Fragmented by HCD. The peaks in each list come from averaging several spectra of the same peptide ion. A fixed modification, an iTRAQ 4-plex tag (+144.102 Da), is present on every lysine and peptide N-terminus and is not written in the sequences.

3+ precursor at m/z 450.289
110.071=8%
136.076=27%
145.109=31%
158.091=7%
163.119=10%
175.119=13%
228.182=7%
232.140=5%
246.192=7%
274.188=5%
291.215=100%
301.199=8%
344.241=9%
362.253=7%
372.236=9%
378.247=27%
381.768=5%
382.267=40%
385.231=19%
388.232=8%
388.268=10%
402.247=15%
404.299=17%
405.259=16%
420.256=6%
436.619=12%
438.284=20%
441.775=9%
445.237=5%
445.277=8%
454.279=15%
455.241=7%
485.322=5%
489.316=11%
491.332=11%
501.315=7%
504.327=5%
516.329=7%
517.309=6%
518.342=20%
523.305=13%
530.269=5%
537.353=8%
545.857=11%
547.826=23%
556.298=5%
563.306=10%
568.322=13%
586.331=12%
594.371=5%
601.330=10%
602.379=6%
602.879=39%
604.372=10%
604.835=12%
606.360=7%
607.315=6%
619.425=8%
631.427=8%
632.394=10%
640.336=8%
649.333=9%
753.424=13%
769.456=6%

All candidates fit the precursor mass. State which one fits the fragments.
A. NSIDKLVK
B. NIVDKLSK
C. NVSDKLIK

NIVDKLSK, choice B.

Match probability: 99%
Peak assignments:
m/z 145.109: intact tag
m/z 274.188: y1-NH3
m/z 291.215: y1
m/z 344.241: a2
m/z 372.236: b2
m/z 378.247: y2
m/z 382.267: y4^2
m/z 454.279: b3-NH3
m/z 489.316: y6^2
m/z 491.332: y3
m/z 501.315: int(DKL)
m/z 545.857: y7^2
m/z 568.322: b4-H2O
m/z 586.331: b4